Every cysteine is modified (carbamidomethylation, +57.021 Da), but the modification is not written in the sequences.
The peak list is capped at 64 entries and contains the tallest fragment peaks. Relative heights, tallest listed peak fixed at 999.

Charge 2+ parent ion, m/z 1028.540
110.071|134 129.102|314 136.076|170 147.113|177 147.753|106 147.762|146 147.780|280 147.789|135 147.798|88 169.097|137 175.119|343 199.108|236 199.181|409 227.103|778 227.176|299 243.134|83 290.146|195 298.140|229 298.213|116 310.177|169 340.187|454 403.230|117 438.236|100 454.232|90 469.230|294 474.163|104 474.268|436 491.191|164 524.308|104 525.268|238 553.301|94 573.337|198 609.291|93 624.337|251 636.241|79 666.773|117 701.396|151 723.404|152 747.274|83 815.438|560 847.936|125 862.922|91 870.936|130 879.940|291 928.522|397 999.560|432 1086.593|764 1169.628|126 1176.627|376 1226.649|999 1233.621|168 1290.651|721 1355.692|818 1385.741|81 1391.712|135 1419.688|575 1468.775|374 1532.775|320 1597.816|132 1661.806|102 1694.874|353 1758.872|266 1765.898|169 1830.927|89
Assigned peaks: [(169.097, "int. AP"), (175.119, "y1"), (199.108, "int. PE-CO"), (199.181, "a2"), (227.103, "int. PE"), (227.176, "b2"), (243.134, "int. EL"), (290.146, "y2"), (298.140, "int. APE"), (298.213, "b3"), (340.187, "int. PEL"), (403.230, "y3"), (469.230, "int. PELE"), (474.268, "y4"), (524.308, "b5"), (573.337, "y5"), (701.396, "y6"), (815.438, "y7"), (847.936, "y16-CH4SO++"), (870.936, "y16-H2O++"), (879.940, "y16++"), (928.522, "y8"), (999.560, "y9"), (1086.593, "y10"), (1169.628, "y11-CH4SO"), (1226.649, "y12-CH4SO"), (1233.621, "y11"), (1290.651, "y12"), (1355.692, "b13"), (1419.688, "y13"), (1468.775, "y14-CH4SO"), (1532.775, "y14"), (1597.816, "y15-CH4SO"), (1661.806, "y15"), (1694.874, "y16-CH4SO"), (1758.872, "y16"), (1765.898, "y17-CH4SO")]
Peptide: IIAPELEGM(+15.99)SALNQVAIDR
Posterior probability: 0.99
Mods: oxidation on M9
Calculated monoisotopic mass: 2055.0670 Da
Stretches of unproven order: none

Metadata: The sample was prepared from Borreliella burgdorferi. Conditions of this sample: run type: fraction series; strain: B31-5A4; extract: total proteome, high pH reversed-phase fractionation; fraction: fraction 3.